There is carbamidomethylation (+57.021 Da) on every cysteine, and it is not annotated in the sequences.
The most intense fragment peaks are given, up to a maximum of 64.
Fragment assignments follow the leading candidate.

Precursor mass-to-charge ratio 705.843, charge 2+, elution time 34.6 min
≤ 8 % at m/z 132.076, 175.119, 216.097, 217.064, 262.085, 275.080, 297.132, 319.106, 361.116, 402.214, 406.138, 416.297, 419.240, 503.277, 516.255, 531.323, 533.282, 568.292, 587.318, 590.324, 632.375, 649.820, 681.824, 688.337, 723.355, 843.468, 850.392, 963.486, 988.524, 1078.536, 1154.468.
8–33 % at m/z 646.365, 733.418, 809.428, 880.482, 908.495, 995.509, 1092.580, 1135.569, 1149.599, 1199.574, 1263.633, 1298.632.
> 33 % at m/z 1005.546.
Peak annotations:
- 175.119: y1
- 419.240: y3
- 533.282: y4
- 646.365: y5
- 809.428: y6
- 908.495: y7
- 1005.546: y8
- 503.277: y8++
- 1092.580: y9
- 1149.599: y10
- 1263.633: y11
- 262.085: b2
- 319.106: b3
- 406.138: b4
- 402.214: y3-NH3
- 516.255: y4-NH3
- 988.524: y8-NH3
- 587.318: int(PVYLN)
Peptide: M[Oxidation]NGSPVYLNPFR
Match confidence: high, 99%
Next best: -
Modified residues: oxidation on M1 | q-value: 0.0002 | Neutral mass: 1409.671 Da | Order not shown by the fragments: P10-F11

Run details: Source species: Polytomella sp. SAG 198.80. Recorded for this sample: strain: SAG 198.80; material: cells; medium: HBP medium with butyrate (1 gC/L); time: exponential growth phase. Protease used: trypsin. What were the spectra measured on? Q Exactive HF.